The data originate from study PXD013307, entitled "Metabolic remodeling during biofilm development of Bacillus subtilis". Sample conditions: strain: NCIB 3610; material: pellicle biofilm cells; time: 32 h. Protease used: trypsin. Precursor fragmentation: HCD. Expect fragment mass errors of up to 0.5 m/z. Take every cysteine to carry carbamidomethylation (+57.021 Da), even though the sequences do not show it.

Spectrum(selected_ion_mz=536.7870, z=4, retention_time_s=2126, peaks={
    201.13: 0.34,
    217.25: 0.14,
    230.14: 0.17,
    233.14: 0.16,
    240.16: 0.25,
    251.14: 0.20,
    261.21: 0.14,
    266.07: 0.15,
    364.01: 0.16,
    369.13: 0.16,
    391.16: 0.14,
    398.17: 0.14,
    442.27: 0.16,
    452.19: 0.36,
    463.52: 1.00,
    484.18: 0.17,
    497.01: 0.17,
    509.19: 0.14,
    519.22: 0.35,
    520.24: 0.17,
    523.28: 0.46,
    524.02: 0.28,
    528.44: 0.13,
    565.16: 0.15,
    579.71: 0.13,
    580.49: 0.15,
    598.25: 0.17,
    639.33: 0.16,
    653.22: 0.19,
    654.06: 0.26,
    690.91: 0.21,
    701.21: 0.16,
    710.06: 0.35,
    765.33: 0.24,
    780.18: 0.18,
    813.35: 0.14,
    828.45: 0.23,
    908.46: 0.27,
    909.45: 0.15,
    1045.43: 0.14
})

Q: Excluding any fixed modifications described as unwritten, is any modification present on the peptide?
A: No, none to report.

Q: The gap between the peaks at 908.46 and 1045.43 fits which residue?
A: The observed gap, 136.97, agrees with the residue mass of histidine (H), 137.06.

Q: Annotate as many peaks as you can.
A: b2 (230.14), b4 (398.17), y3 (452.19), y8++ (523.28), y4 or b15+++ (565.16), y9++ (579.71), b6 (598.25), y10++ (653.22), y11++ (710.06), y7 (908.46), y8 (1045.43)

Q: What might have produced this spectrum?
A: TKPAAEQLFIHQNTLNYR
Chance of being right: 99%
Competing matches: none

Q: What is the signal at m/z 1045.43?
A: The peak at m/z 1045.43 comes from y8, that is, the last 8 residues (HQNTLNYR), charge 1+.

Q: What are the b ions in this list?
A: b2, b4 and b6.